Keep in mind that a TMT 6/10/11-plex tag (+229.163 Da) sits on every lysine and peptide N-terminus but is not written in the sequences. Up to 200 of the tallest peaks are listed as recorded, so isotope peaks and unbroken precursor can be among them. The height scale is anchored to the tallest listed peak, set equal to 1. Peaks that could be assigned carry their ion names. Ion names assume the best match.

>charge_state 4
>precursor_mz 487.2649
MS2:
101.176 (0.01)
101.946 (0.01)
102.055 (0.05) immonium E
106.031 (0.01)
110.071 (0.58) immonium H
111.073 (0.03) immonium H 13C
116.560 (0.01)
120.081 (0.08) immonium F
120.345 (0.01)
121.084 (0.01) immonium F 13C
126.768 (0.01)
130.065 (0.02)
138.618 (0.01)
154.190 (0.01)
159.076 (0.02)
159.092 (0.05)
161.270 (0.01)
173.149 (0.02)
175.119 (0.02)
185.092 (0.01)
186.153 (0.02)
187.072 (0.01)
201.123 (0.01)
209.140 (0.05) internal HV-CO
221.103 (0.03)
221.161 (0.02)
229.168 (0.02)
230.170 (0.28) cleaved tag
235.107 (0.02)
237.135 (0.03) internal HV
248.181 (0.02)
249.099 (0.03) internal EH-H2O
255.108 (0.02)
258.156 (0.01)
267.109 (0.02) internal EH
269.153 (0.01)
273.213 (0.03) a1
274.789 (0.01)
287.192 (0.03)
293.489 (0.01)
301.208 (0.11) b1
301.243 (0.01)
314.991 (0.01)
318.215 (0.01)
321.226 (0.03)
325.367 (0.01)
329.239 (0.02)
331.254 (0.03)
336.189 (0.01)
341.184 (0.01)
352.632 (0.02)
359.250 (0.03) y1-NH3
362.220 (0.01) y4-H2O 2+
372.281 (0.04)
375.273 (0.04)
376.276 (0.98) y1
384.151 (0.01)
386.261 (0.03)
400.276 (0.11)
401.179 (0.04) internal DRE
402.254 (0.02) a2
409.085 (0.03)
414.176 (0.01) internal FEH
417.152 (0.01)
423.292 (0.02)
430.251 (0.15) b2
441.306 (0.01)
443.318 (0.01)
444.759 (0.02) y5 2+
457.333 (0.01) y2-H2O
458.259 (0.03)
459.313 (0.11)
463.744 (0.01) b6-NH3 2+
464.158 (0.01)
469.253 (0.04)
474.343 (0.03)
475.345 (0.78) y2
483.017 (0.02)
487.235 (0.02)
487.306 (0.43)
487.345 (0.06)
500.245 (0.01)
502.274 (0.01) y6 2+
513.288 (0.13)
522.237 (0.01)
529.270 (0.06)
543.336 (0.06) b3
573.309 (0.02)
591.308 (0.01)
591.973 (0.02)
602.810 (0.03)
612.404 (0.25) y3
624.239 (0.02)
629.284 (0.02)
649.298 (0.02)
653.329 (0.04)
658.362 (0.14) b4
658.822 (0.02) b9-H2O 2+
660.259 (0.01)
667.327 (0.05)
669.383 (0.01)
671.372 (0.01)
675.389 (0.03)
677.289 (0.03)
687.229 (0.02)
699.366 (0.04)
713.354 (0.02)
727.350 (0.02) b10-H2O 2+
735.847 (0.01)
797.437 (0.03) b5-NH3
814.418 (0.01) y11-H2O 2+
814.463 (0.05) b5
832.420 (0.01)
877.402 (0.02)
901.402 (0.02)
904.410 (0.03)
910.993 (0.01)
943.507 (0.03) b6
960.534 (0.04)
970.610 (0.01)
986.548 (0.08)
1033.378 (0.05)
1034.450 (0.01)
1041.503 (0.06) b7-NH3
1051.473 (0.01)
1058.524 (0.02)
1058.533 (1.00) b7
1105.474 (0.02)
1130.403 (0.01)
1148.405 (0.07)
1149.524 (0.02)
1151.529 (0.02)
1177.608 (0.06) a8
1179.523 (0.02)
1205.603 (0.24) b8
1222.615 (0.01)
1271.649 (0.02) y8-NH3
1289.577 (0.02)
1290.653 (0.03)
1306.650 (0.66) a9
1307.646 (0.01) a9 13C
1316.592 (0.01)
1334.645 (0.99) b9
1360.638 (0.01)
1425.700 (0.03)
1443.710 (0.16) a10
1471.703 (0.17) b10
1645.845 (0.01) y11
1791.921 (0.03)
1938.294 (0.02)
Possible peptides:
1. AELDREDFEHVK	99%
Molecular formula: C80[13C]8H138N20[15N]2O27
Precursor error: -0.3 ppm
Matched intensity: 71%
Source protein: Cadherin-1 (CDH1, F1PAA9)
Organism: Canis lupus
Neutral mass: 1945.030 Da
Order not shown by the fragments: none

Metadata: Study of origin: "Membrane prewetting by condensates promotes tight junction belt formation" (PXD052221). This one is from Canis lupus familiaris. Experimental condition: strain: MDCK-II. The enzyme used for digestion was trypsin. Mass spectrometer used: Orbitrap Fusion Lumos.